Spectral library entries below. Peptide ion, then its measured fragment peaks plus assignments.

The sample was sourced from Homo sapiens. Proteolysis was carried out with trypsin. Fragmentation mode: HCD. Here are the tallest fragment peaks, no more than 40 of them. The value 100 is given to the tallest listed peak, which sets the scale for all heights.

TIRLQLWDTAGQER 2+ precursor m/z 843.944
120.08 = 16%
131.12 = 21%
133.09 = 13%
175.12 = 9% <y1>
177.11 = 5%
178.05 = 9%
198.09 = 14%
210.03 = 5%
214.16 = 6% <LQ-CO internal>
216.10 = 8%
219.11 = 8%
225.12 = 14%
242.15 = 100% <LQ internal>
287.14 = 5% <y2-NH3>
290.15 = 5%
355.24 = 15% <LQL internal>
363.17 = 5%
371.23 = 6%
406.21 = 9%
416.19 = 9%
434.21 = 10%
489.24 = 11% <y4>
550.24 = 5%
560.28 = 11% <y5>
661.33 = 26% <y6>
710.27 = 8%
776.36 = 45% <y7>
794.93 = 5%
795.43 = 6%
880.38 = 23%
962.43 = 81% <y8>
995.41 = 8%
1075.52 = 82% <y9>
1082.44 = 13%
1122.44 = 5%
1139.46 = 60%
1186.57 = 6%
1252.54 = 21%
1316.66 = 30% <y11>
1323.57 = 12%
How sure: strong